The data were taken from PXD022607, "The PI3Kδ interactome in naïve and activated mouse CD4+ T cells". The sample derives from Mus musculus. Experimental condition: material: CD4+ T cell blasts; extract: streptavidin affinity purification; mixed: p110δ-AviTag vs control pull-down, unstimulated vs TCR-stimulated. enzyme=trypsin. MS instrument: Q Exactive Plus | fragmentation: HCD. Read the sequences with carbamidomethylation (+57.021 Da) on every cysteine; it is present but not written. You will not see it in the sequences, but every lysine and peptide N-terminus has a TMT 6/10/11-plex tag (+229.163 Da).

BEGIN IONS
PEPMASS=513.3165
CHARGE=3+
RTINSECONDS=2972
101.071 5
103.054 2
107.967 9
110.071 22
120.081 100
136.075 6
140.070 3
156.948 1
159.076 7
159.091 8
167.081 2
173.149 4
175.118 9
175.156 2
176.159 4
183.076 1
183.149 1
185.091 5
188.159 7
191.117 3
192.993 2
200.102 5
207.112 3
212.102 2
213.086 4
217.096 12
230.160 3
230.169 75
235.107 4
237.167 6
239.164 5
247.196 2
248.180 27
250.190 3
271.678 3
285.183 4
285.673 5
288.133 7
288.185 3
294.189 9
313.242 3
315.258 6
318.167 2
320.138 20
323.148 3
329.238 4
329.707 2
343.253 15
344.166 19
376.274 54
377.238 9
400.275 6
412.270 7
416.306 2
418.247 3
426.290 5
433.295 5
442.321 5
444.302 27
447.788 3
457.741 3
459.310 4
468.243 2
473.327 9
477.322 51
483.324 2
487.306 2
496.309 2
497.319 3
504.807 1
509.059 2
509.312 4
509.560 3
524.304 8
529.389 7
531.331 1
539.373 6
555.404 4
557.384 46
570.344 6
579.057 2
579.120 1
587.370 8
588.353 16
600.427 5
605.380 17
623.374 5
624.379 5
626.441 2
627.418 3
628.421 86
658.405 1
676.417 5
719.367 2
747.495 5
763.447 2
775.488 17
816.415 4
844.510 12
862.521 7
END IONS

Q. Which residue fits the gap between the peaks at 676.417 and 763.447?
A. They sit 87.030 apart, and that matches serine (S) (residue mass 87.032).

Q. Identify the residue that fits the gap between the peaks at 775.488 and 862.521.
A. Between the peaks lies a gap of 87.033, matching serine (S), for which the residue mass is 87.032.

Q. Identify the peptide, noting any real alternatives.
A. LTLAFSAQTK (very strong)

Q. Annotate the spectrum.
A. 101.07 is imm. Q; 120.08 is imm. F; 159.08 is internal SA; 200.10 is internal AQ; 207.11 is internal FS-CO; 217.10 is internal FS-H2O; 230.16 is y_2-H2O^2; 230.17 is whole tag; 235.11 is internal FS; 239.16 is y_2^2; 294.19 is y_3-H2O^2; 315.26 is a_1; 329.71 is y_4-H2O^2; 343.25 is b_1; 376.27 is y_1; 416.31 is a_2; 426.29 is b_2-H2O; 444.30 is b_2; 459.31 is y_2-H2O; 477.32 is y_2; 529.39 is a_3; 539.37 is b_3-H2O; 557.38 is b_3; 587.37 is y_3-H2O; 588.35 is y_3-NH3; 600.43 is a_4; 605.38 is y_3; 628.42 is b_4; 658.41 is y_4-H2O; 676.42 is y_4; 747.50 is a_5; 763.45 is y_5; 775.49 is b_5; 844.51 is b_6-H2O; 862.52 is b_6

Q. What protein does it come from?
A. Protein diaphanous homolog 1 (Diaph1, O08808), residues 798 to 807.

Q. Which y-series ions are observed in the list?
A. y1, y2, y3, y4 and y5.

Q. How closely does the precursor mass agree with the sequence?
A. The theoretical m/z is 513.3167, which gives an error of -0.3 ppm.

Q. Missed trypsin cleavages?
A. No, none.